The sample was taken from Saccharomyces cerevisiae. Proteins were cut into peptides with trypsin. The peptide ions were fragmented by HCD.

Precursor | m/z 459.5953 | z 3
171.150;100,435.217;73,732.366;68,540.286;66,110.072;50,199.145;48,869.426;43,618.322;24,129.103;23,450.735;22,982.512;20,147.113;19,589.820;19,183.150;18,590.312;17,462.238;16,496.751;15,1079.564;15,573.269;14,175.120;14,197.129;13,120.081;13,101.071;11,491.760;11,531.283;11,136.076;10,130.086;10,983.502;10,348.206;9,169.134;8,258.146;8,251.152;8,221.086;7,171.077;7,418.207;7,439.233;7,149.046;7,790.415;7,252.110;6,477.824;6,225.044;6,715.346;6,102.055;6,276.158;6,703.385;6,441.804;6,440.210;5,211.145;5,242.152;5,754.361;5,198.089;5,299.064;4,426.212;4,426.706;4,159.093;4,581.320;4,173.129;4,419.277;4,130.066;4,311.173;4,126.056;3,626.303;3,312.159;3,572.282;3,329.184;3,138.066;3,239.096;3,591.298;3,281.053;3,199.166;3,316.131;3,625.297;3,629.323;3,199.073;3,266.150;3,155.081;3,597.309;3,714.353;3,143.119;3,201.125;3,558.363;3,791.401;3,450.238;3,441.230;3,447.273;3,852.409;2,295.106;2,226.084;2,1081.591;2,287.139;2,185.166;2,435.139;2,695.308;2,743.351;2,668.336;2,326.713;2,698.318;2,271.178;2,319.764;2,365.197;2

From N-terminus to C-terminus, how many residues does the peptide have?
It contains 12 residues.

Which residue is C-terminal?
R, that is, arginine.

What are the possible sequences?
  VVVPLHNSINER (99%)

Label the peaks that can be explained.
  175.120 y1
  418.207 y3
  266.150 y4++
  618.322 y5
  732.366 y6
  869.426 y7
  435.217 y7++
  982.512 y8
  491.760 y8++
  1079.564 y9
  540.286 y9++
  589.820 y10++
  199.145 b2
  287.139 y2-NH3
  714.353 y6-H2O
  715.346 y6-NH3
  426.212 y7-H2O++
  426.706 y7-NH3++
  171.150 a2
  169.134 int VP-CO
  173.129 int SI-CO
  183.150 int PL-CO
  197.129 int VP
  201.125 int SI
  211.145 int PL
  251.152 int LH
  252.110 int HN
  348.206 int PLH
  365.197 int LHN
  447.273 int VPLH
  102.055 imm. E
  110.072 imm. H